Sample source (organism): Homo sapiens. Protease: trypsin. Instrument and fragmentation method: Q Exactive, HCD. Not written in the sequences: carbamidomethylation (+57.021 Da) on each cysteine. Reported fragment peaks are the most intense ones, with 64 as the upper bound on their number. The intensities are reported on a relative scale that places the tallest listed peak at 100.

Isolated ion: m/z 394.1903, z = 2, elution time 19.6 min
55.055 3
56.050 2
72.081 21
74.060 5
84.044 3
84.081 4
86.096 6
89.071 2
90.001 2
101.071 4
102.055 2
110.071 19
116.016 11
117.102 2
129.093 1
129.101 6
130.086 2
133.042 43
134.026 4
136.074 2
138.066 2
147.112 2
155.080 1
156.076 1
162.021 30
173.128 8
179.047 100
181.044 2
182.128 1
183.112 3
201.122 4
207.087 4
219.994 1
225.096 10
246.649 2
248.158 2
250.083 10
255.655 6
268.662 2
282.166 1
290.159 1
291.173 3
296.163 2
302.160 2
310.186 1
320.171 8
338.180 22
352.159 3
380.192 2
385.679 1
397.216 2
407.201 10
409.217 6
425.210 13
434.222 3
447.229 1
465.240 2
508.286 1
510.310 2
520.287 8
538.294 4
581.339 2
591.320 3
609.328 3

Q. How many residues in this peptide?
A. 7 residues in total.

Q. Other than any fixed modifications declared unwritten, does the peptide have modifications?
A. No, none.

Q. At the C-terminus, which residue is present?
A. Cysteine (C)

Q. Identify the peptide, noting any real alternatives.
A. TVHSLAC, very likely, 95%

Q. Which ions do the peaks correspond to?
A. 72.081 = Imm-V | 74.060 = a1 | 86.096 = Imm-L/I | 110.071 = Imm-H | 133.042 = Imm-C(cam) | 173.128 = a2 | 179.047 = y1 | 183.112 = b2-18 | 201.122 = b2 | 207.087 = internal HS-18 | 225.096 = internal HS | 250.083 = y2 | 296.163 = b6-18(2+) | 310.186 = a3 | 320.171 = b3-18 | 338.180 = b3 | 385.679 = precursor-17(2+) | 397.216 = a4 | 407.201 = b4-18 | 409.217 = internal HSLA | 425.210 = b4 | 520.287 = b5-18 | 538.294 = b5 | 581.339 = a6 | 591.320 = b6-18 | 609.328 = b6

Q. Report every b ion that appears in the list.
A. b2, b3, b4, b5 and b6.